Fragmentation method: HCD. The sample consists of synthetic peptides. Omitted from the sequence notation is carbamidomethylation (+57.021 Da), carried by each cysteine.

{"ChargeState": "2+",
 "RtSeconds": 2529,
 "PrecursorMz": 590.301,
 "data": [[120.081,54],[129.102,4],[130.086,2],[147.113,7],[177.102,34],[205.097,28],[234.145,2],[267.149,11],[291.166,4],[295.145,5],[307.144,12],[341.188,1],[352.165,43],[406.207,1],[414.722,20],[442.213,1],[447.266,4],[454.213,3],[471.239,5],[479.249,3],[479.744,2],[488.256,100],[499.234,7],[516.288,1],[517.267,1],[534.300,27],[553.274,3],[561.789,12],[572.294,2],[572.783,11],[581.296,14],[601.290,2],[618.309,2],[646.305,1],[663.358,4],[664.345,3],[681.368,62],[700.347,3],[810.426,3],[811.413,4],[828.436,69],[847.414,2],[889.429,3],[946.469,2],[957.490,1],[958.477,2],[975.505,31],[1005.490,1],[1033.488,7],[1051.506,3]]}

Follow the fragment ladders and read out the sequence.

The precursor ion at m/z 590.301 carries charge 2+, so its neutral mass is 1178.587 Da.

Reading the y ions from the C-terminus, with water plus a proton (19.018) as the start:
y1 147.113: +128.095 = K
y2 234.145: +87.032 = S
y3 291.166: +57.021 = G
y4 447.266: +156.100 = R
y5 534.300: +87.034 = S
y6 681.368: +147.068 = F
y7 828.436: +147.068 = F
y8 975.505: +147.069 = F
Difference between MH+ and the last y ion: 204.09 = maybe F + G; order not shown

b series | from N-terminus | start H+ (1.007):
b2 205.097: +204.090 = maybe F + G; order not shown
b3 352.165: +147.068 = F
b4 499.234: +147.069 = F
b5 646.305: +147.071 = F
b7 889.429: +243.124 = maybe D + K, or R + S; order not shown
b9 1033.488: +144.059 = maybe G + S; order not shown
From the last b ion to the whole peptide (MH+ - H2O): 128.10 = K

That gives [204.090 Da]FFFSRGSK; these steps do not settle the rest.

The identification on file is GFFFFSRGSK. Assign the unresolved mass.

The gap of 204.090 is GF, calculated 204.090.
Whole peptide: calculated 1178.587 Da, measured 1178.587.

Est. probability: 0.99
Assigned peaks:
120.081 → Imm-F
129.102 → y1-18
130.086 → y1-17
147.113 → y1
177.102 → a2
205.097 → b2
234.145 → y2
267.149 → FF-28 internal
291.166 → y3
295.145 → FF internal
341.188 → y6^2
352.165 → b3
406.207 → y7-17^2
414.722 → y7^2
442.213 → FFF internal
447.266 → y4
471.239 → a4
479.249 → y8-18^2
479.744 → y8-17^2
488.256 → y8^2
499.234 → b4
516.288 → y5-18
534.300 → y5
553.274 → y9-17^2
561.789 → y9^2
581.296 → prec-18^2
618.309 → a5
646.305 → b5
663.358 → y6-18
664.345 → y6-17
681.368 → y6
810.426 → y7-18
811.413 → y7-17
828.436 → y7
889.429 → b7
957.490 → y8-18
958.477 → y8-17
975.505 → y8
1005.490 → a9
1033.488 → b9